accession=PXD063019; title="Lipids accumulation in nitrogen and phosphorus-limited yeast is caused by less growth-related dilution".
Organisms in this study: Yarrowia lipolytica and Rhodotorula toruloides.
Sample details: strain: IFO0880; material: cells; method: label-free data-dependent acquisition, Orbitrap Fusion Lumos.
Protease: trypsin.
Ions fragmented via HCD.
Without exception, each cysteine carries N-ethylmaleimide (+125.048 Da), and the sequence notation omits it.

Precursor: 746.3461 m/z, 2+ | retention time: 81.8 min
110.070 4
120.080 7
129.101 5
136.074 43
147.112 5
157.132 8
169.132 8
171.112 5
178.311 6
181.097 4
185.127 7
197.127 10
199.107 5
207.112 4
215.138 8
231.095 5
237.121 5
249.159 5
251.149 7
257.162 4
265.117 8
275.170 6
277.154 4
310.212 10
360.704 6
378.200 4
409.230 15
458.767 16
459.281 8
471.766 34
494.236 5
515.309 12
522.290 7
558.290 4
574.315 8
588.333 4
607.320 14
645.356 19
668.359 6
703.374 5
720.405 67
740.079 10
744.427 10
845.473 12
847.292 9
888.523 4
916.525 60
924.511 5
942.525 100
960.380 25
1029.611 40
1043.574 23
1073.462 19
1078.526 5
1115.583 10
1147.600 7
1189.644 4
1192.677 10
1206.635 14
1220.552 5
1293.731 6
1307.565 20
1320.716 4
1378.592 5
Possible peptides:
- LASFIICDECK (0.90)
Modifications: only the fixed ones | Chemical formula: C66H102N14O21S2 | Calculated monoisotopic mass: 1490.6785 Da | Error: -0.6 ppm | Matched intensity: 14% | Backbone bonds with an ion: 7 of 10 | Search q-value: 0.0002 | Neutral mass: 1490.678 Da | Order not shown by the fragments: C7-C10
Peak annotations:
y6	960.380
y9	1307.565
y7	1073.462
y5	847.292
a2	157.132
b2	185.127
immonium F	120.080
y1-H2O	129.101
y1	147.112
y10	1378.592
y8	1220.552